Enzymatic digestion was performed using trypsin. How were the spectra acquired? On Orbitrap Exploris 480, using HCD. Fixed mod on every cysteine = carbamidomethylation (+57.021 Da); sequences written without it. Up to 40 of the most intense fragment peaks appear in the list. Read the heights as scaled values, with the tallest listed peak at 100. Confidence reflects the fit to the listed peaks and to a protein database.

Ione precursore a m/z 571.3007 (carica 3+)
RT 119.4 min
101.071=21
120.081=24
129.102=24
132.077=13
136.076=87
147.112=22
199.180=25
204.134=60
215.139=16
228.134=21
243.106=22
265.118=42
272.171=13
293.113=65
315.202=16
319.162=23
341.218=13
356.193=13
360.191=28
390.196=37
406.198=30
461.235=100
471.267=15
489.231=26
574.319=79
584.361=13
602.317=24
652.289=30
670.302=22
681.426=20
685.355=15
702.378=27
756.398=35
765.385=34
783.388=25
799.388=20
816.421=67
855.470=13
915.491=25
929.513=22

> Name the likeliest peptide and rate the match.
{"YEIYTIINQLAADGK": 0.99}

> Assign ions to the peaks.
* 147.112 = y1
* 204.134 = y2
* 319.162 = y3
* 390.196 = y4
* 461.235 = y5
* 574.319 = y6
* 702.378 = y7
* 816.421 = y8
* 929.513 = y9
* 293.113 = b2
* 406.198 = b3
* 670.302 = b5
* 783.388 = b6
* 129.102 = y1-18
* 685.355 = y7-17
* 799.388 = y8-17
* 652.289 = b5-18
* 765.385 = b6-18
* 265.118 = a2
* 215.139 = int TI
* 228.134 = int IN
* 243.106 = int NQ
* 341.218 = int IIN
* 356.193 = int INQ
* 101.071 = immonium Q
* 136.076 = immonium Y

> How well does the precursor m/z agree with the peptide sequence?
The error is -1.5 ppm, given a calculated m/z of 571.3016.

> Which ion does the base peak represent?
Peak at m/z 461.235, assigned y5: the last 5 residues (AADGK), charge 1+.

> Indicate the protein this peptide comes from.
ATP-binding component of ABC transporter protein (RL3616, Q1MD72, Rhizobium johnstonii), residues 445 to 459; number of other genes with the same peptide: 12.

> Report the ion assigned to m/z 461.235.
The peak at m/z 461.235 is assigned to y5, which represents the last 5 residues (AADGK), charge 1+.